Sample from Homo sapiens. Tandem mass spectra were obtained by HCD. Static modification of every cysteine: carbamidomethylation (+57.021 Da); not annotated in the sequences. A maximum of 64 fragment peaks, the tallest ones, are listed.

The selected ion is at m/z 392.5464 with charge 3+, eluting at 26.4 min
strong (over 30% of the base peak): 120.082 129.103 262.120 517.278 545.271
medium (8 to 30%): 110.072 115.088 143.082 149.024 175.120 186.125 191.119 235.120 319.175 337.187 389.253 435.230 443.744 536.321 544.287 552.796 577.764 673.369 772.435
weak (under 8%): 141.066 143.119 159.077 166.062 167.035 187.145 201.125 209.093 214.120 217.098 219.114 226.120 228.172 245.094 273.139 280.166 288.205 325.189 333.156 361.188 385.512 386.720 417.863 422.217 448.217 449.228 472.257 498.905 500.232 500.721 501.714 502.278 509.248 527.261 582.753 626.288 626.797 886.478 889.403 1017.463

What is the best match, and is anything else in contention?
AAFNVKPQ[Deamidated]GSR 99%

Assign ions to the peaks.
175.120	y1
319.175	y3
448.217	y4
545.271	y5
273.139	y5++
673.369	y6
337.187	y6++
772.435	y7
386.720	y7++
886.478	y8
443.744	y8++
517.278	y9++
552.796	y10++
143.082	b2
527.261	y5-H2O
435.230	y8-NH3++
544.287	y10-NH3++
449.228	b9-NH3++
115.088	a2
186.125	internal NV-CO
191.119	internal AF-CO
214.120	internal NV
219.114	internal AF
228.172	internal VK
262.120	internal FN
333.156	internal AFN
361.188	internal FNV
120.082	immonium F

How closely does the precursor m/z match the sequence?
The deviation from the calculated m/z of 392.5438 is +6.7 ppm.